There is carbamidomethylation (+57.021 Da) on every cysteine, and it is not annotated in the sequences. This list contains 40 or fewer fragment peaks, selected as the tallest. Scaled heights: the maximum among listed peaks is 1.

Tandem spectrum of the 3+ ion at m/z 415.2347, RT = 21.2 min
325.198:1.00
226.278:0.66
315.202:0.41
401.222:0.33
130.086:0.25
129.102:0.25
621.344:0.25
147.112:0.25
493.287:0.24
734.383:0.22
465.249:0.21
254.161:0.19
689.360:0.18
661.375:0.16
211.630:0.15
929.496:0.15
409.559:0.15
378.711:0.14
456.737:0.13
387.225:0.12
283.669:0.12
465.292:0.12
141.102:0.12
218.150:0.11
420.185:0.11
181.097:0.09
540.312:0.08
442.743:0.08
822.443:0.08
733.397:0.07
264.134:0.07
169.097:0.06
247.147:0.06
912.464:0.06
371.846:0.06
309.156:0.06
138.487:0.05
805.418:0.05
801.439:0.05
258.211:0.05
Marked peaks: y1 +K (147.11), y2 +A (218.15), y3 +P (315.20), y5 +PQ (540.31), y8 +AQT(-h2o) (822.44), b2 +RP (254.16), b3 +A (325.20), b4++ +P (211.63), b5 +A (493.29), b5++ (247.15), b6 +Q (621.34), b8 +T(-h2o)P (801.44), b8++ (401.22), b9 +Q (929.50), b9++ (465.25), y1-H2O (129.10), y1-NH3 (130.09), y7-H2O (733.40), y7-NH3 (734.38), y8-NH3 (805.42), b9-NH3 (912.46), b9-NH3++ (456.74), a5 (465.29), precursor-NH3+++ (409.56), PA-CO internal (141.10), PA internal (169.10), T(-h2o)P internal (181.10), QT(-h2o)P internal (309.16)
Candidate peptides: {"RPAPAQT(-h2o)PQPAK": "90%"}
Molecular formula: C55H90N18O15
Error: -0.8 ppm
Explained intensity: 74%
Backbone bonds with an ion: 10 of 11
Protein match: Nucleoplasmin-like domain-containing protein (CHLRE_12g551050v5, A0A2K3D658)
Protein positions: 242-253
Measured neutral mass: 1242.682 Da
Residues whose order the peaks leave open: R1-P2

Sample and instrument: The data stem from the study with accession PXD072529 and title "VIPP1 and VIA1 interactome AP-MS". Organisms in this study: Synechocystis sp. PCC 6803 and Chlamydomonas reinhardtii. Sample details: extract: co-immunoprecipitation eluate, in-gel trypsin digest. The digestion used trypsin. Fragmentation: HCD.